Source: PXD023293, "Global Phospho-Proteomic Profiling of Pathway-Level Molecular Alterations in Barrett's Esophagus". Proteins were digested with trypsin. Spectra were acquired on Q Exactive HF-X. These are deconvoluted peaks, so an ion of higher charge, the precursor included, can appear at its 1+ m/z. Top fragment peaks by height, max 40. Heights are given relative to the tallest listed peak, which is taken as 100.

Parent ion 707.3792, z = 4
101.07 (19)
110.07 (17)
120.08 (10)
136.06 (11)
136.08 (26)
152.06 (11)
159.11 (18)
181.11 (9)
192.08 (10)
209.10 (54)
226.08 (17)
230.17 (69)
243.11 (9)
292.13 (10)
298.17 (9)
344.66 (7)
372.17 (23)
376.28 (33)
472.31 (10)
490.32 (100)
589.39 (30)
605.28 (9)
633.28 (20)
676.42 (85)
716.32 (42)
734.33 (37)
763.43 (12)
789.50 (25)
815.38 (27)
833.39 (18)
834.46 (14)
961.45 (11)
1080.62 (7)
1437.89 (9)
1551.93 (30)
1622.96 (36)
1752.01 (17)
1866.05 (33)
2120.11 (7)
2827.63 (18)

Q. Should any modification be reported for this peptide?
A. Yes, specifically a TMT 6/10/11-plex tag on K14 and a TMT 6/10/11-plex tag on K21.

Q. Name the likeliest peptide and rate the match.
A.
1. AHYGGFTVQNEANK[+229.1629]YQISVNK[+229.1629] (prob. 99%)

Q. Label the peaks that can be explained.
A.
101.07 Imm-Q
110.07 Imm-H
120.08 Imm-F
136.08 Imm-Y
181.11 a2
209.10 b2
230.17 intact tag
243.11 internal QN
292.13 internal YQ
372.17 b3
376.28 y1
472.31 y2-H2O
490.32 y2
589.39 y3
605.28 a6
633.28 b6
676.42 y4
716.32 b7-H2O
734.33 b7
763.43 internal NK[+229.1629]YQ
789.50 y5
815.38 b8-H2O
833.39 b8
961.45 b9
1080.62 y7
1437.89 y8
1551.93 y9
1622.96 y10
1752.01 y11
1866.05 y12

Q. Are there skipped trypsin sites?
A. Cleavage did not occur after K14; the total is 1.

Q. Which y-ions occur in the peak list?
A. y1, y2, y3, y4, y5, y7, y8, y9, y10, y11 and y12.

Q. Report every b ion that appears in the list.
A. b2, b3, b6, b7, b8 and b9.

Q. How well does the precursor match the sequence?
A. The m/z should be 707.3789 in theory, so the error is +0.4 ppm.